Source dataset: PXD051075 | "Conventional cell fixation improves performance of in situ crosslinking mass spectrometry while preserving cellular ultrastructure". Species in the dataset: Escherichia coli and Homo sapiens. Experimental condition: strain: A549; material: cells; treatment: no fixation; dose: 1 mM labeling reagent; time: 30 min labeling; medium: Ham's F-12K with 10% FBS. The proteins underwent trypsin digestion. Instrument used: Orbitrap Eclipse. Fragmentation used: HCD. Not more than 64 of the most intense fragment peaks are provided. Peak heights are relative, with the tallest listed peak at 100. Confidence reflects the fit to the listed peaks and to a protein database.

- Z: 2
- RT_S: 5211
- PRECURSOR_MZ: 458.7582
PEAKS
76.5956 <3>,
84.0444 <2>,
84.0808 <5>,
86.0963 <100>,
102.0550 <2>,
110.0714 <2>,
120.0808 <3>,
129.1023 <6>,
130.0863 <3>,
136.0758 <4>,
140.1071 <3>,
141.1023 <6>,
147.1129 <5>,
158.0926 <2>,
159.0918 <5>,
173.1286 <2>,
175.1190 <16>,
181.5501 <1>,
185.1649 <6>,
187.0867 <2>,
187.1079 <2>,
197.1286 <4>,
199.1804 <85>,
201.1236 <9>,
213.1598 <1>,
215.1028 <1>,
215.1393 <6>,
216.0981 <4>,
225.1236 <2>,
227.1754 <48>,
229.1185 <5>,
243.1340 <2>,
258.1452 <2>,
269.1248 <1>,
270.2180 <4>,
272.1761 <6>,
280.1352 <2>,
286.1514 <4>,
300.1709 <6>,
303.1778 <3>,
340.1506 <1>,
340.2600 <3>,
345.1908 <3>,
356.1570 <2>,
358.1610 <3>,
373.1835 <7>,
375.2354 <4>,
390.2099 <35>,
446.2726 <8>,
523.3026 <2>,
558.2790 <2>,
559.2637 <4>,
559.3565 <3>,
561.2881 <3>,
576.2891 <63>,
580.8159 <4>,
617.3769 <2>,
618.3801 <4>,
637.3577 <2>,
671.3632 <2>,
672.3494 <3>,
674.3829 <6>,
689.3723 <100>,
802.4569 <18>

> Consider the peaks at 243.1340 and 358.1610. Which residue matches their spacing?
The interval measures 115.0270 and matches aspartate (D), residue mass 115.0269.

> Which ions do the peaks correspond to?
86.10 = immonium L/I, 175.12 = y1+, 446.27 = y4+, 215.14 = a2+, 674.38 = y6+, 375.24 = y3+, 559.36 = y5+, 358.16 = b3+, 158.09 = y1-NH3+, 102.06 = a1+, 243.13 = b2+, 225.12 = b2-H2O+, 84.04 = immonium E-H2O, 340.15 = b3-H2O+

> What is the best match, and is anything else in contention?
ELDLASLR
Match confidence: 0.99
Looks chimeric with: LLLWSQR, 2+, precursor 458.27. Ions: 227.18 = b2+, 303.18 = y2+, 340.26 = b3+, 390.21 = y3+, 576.29 = y4+, 689.37 = y5+, 802.46 = y6+